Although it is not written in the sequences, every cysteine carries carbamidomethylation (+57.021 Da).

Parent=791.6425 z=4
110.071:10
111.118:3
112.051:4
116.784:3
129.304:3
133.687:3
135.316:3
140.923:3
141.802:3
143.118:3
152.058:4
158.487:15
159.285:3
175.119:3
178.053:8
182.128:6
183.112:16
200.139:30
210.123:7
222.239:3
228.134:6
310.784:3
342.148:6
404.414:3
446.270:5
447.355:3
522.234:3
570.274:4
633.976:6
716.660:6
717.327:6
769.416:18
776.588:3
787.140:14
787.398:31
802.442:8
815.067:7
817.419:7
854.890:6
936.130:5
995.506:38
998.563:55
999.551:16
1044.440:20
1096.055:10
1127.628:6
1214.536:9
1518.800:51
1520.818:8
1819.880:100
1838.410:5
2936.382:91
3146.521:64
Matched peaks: 175.119 [y_1 +R], 446.270 [y_4 +ASL], 802.442 [y_7 +EQV], 998.563 [y_9 +PV], 1518.800 [y_14], 817.419 [y_15^2+ +D], 1819.880 [y_17 +GE], 995.506 [y_19^2+ +GL], 2936.382 [y_27], 228.134 [b_2 +QV], 210.123 [b_2-H2O], 342.148 [b_3-NH3], 1044.440 [b_9-NH3], 522.234 [b_9-H2O^2+], 1214.536 [b_11-NH3], 200.139 [a_2], 787.140 [precursor-H2O^4+], 787.398 [precursor-NH3^4+], 110.071 [H immonium]
Peptide candidates: {"QVMVYTHDSIGLGEDGPTHQPVEQVASLR": 0.90}
Modifications: none
Monoisotopic mass: 3162.5404 Da
Explained intensity: 65%
Bond coverage: 9 of 28
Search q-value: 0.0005
Protein: Transketolase 1 (tktA, P27302)
Protein positions: 455-483
Taxon: Escherichia coli
Precursor neutral mass: 3162.541 Da
Order not fixed by the main ion series: Q1-V2, M3-I10, G11-L12, G13-E14, G16-Q20, P21-V22, E23-V25, A26-L28

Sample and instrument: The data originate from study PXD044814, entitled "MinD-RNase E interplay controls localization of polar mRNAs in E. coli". The sample derives from Escherichia coli. The peptides result from digestion with trypsin. Instrument used: Q Exactive Plus. Fragment peaks have been charge-reduced to 1+ wherever their charge could be determined.